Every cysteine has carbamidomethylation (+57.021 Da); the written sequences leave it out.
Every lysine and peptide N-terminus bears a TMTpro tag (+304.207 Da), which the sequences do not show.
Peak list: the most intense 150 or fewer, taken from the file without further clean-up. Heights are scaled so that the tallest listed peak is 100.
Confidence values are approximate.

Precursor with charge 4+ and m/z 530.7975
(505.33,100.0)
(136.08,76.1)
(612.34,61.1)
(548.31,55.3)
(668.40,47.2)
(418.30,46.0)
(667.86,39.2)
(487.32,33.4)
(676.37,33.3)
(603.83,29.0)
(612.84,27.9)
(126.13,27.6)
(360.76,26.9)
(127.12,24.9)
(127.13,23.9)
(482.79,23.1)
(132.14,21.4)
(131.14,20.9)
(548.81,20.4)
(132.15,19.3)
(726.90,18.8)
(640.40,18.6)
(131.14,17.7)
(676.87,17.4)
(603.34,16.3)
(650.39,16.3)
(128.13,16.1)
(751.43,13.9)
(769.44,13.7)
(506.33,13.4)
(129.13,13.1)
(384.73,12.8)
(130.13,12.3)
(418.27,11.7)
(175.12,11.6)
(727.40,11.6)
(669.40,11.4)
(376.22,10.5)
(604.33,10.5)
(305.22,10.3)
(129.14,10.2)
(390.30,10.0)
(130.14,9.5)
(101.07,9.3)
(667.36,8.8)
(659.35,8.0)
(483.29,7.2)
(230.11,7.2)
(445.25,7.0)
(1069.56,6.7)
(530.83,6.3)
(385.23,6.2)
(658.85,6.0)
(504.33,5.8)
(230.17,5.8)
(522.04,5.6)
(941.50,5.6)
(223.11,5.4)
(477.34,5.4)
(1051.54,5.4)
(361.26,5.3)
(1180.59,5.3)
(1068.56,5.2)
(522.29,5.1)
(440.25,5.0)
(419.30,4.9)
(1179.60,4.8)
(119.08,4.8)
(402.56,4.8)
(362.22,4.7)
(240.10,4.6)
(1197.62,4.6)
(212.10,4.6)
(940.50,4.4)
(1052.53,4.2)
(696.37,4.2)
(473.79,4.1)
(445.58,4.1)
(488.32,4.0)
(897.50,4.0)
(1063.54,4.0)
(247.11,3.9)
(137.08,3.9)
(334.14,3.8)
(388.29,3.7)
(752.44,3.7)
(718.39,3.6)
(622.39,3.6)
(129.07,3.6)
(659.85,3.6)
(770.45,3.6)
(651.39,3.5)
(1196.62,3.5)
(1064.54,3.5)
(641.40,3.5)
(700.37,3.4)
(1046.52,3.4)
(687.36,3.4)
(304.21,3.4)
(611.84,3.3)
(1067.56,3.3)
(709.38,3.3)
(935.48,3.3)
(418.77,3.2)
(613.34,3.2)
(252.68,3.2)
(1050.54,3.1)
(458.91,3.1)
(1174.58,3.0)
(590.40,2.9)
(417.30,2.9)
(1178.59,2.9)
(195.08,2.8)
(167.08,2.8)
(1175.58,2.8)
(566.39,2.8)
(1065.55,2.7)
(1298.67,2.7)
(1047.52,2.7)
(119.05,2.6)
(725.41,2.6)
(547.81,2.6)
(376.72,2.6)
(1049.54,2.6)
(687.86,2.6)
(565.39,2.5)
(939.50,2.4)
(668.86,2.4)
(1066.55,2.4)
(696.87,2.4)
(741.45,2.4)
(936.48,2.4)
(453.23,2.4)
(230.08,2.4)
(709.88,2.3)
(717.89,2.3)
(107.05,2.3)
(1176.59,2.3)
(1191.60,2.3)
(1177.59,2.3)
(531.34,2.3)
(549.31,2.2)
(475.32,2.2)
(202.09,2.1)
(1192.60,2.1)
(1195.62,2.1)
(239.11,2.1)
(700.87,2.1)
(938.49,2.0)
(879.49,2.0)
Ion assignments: 175.12 [y1+], 304.21 [y2++], 360.76 [y3++], 418.27 [y4++], 482.79 [y5++], 548.31 [y6++], 612.34 [y7++], 676.37 [y8++], 726.90 [y9++], 418.30 [b1+], 505.33 [b2+], 668.40 [b3+], 769.44 [b4+], 897.50 [b5+], 590.40 [y2-NH3+], 473.79 [y5-H2O++], 603.34 [y7-H2O++], 603.83 [y7-NH3++], 667.36 [y8-H2O++], 667.86 [y8-NH3++], 717.89 [y9-H2O++], 718.39 [y9-NH3++], 487.32 [b2-H2O+], 650.39 [b3-H2O+], 751.43 [b4-H2O+], 879.49 [b5-H2O+], 390.30 [a1+], 477.34 [a2+], 640.40 [a3+], 741.45 [a4+], 212.10 [internal TQ-H2O], 230.11 [internal TQ], 101.07 [immonium Q], 136.08 [immonium Y], 305.22 [intact tag], 126.13 [reporter], 127.12 [reporter], 127.13 [reporter], 128.13 [reporter], 129.13 [reporter], 129.14 [reporter], 130.13 [reporter], 130.14 [reporter], 131.14 [reporter], 131.14 [reporter], 132.14 [reporter], 132.15 [reporter], 137.08 [immonium Y iso1], 361.26 [y3++ iso1], 418.77 [y4++ iso1], 419.30 [b1+ iso1], 483.29 [y5++ iso1], 488.32 [b2-H2O+ iso1], 506.33 [b2+ iso1], 548.81 [y6++ iso1], 549.31 [y6++ iso2], 604.33 [y7-NH3++ iso1], 612.84 [y7++ iso1], 613.34 [y7++ iso2], 641.40 [a3+ iso1], 651.39 [b3-H2O+ iso1], 676.87 [y8++ iso1], 727.40 [y9++ iso1], 752.44 [b4-H2O+ iso1], 770.45 [b4+ iso1]
ID: LSYTQQMEDLKR, 99%
PTMs: only the fixed ones
Elemental formula: C80[13C]14H156N20[15N]4O28S
Calculated mass: 2119.1593 Da
Precursor mass error: +0.8 ppm
Share of listed intensity explained: 77%
Backbone bonds with an ion: 11 of 11
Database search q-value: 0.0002
Source protein: Myosin-6 (Myh6, Q02566)
Protein's organism: Mus musculus
Measured neutral mass: 2119.161 Da
Order not fixed by the main ion series: none

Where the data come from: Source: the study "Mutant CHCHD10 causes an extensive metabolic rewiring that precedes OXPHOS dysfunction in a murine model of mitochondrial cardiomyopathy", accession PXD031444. This sample is of Mus musculus origin. Digested with trypsin. Mass spectrometer: Orbitrap Fusion Lumos. Fragmentation method: HCD.